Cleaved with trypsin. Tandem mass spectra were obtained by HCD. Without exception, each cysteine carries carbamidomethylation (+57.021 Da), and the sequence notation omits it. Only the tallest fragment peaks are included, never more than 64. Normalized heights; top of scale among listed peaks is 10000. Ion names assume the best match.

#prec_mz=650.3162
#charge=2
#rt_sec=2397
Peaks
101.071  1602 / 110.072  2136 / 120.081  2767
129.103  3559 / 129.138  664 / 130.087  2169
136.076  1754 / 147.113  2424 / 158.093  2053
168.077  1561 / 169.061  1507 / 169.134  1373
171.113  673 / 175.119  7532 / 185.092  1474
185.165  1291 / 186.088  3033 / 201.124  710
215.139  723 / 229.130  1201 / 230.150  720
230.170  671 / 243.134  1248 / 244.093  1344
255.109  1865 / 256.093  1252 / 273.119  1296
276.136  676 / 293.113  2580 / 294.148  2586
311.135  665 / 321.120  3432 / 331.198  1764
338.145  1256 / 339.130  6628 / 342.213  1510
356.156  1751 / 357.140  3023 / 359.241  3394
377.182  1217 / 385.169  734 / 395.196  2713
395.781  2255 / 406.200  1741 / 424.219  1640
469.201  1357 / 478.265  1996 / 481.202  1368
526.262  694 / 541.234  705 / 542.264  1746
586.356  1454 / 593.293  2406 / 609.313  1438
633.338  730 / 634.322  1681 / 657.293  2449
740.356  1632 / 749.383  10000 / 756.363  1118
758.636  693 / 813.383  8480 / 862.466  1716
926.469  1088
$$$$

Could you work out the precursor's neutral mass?
Evaluating 2 × (m/z − 1.00728) gives 1298.618 Da.

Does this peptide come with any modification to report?
Yes, this peptide has oxidation on M11.

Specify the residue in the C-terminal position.
That is lysine (K).

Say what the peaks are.
mz,ion
147.113,y1 +K
294.148,y2 +M(ox)
395.196,y3 +T
542.264,y4 +F
657.293,y5 +D
756.363,y6 +V
813.383,y7 +G
926.469,y8 +I
186.088,b2 +QG
273.119,b3 +S
129.103,y1-H2O
130.087,y1-NH3
230.150,y2-CH4SO
276.136,y2-H2O
331.198,y3-CH4SO
377.182,y3-H2O
478.265,y4-CH4SO
593.293,y5-CH4SO
749.383,y7-CH4SO
862.466,y8-CH4SO
168.077,b2-H2O
169.061,b2-NH3
255.109,b3-H2O
256.093,b3-NH3
356.156,b4-H2O
357.140,b4-NH3
526.262,b6-H2O
740.356,b8-H2O
101.071,a1
158.093,a2
120.081,imm F

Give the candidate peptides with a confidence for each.
QGSTIGVDFTM(ox)K
Confidence: 99%
Other possibilities: n/a